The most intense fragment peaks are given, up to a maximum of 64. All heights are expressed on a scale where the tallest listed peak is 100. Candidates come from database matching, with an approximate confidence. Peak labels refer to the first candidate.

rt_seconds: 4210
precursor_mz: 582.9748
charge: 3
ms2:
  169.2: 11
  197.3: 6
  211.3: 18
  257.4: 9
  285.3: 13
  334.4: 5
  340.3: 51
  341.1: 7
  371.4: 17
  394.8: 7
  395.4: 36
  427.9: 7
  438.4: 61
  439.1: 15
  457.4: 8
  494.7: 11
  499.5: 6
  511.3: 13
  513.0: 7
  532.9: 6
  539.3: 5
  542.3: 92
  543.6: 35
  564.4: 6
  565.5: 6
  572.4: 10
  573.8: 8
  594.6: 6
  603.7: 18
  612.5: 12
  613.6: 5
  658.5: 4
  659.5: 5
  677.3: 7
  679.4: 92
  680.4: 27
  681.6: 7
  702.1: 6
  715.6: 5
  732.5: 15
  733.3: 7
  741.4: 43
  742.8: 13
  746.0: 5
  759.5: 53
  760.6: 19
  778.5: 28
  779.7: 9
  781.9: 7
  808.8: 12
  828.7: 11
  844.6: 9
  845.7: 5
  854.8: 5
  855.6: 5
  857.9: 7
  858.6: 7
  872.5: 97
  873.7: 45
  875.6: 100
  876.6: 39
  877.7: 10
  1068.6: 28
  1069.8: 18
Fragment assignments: 211.3 -> b2-NH3; 340.3 -> y5^2; 395.4 -> y3; 427.9 -> b7-H2O^2; 438.4 -> y7^2; 494.7 -> y8^2; 511.3 -> b4; 542.3 -> y4; 603.7 -> b10^2; 658.5 -> b5; 679.4 -> y5; 680.4 -> y5 iso1; 741.4 -> b6-H2O; 759.5 -> b6; 778.5 -> y6; 872.5 -> b7; 873.7 -> b7 iso1; 875.6 -> y7; 876.6 -> y7 iso1; 1068.6 -> b9; 1069.8 -> b9 iso1
Match: ARPE(cam)FTLPVHFYGR
Probability: 0.60
Also possible: (cam)-ARPEFTLPVHFYGR (confidence 0.15)
Observed mass: 1745.903 Da

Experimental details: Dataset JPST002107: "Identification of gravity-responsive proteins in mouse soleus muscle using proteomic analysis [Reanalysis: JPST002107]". The sample analysed here came from Mus musculus. Sample details: strain: C57BL/6J; material: soleus muscle; treatment: spaceflight. Proteolysis: trypsin. Instrument used: LTQ Orbitrap Elite. Expect fragment mass errors of up to 0.5 m/z.